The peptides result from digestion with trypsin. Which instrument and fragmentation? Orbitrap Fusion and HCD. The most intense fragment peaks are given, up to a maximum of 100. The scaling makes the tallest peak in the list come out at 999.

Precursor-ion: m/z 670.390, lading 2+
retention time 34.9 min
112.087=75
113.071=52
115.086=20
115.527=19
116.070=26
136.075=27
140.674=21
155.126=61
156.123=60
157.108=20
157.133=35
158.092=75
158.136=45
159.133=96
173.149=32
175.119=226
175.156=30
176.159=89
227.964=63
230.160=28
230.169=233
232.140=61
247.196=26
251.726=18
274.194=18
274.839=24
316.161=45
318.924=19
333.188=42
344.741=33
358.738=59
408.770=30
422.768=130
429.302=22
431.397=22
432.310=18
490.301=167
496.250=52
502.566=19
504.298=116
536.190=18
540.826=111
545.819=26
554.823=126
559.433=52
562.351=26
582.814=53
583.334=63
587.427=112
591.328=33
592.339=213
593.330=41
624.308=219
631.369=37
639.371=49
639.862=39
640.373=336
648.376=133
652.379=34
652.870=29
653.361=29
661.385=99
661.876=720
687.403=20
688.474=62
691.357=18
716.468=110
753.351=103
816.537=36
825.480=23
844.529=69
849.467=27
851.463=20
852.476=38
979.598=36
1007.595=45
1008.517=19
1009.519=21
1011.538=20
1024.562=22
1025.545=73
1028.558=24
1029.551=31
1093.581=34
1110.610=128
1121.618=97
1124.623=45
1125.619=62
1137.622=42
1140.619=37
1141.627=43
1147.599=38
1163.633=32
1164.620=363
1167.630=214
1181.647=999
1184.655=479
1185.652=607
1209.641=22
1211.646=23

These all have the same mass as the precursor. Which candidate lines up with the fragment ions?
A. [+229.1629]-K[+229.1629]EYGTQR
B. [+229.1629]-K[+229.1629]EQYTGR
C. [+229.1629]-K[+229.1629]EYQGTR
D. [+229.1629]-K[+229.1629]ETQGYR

Answer B: [+229.1629]-K[+229.1629]EQYTGR. The b and y ions that match come to 6 for A, 13 for B, 9 for C and 6 for D.

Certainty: 0.99
Identified fragments:
112.09 → R-NH3 immonium
136.08 → Y immonium
157.11 → y1-H2O
158.09 → y1-NH3
175.12 → y1
230.17 → whole tag
232.14 → y2
316.16 → y3-NH3
333.19 → y3
496.25 → y4
504.30 → b4^2
545.82 → b5-H2O^2
554.82 → b5^2
559.43 → a1
583.33 → b6^2
587.43 → b1
624.31 → y5
661.39 → p-H2O^2
661.88 → p-NH3^2
688.47 → a2
716.47 → b2
753.35 → y6
816.54 → a3
844.53 → b3
979.60 → a4
1007.60 → b4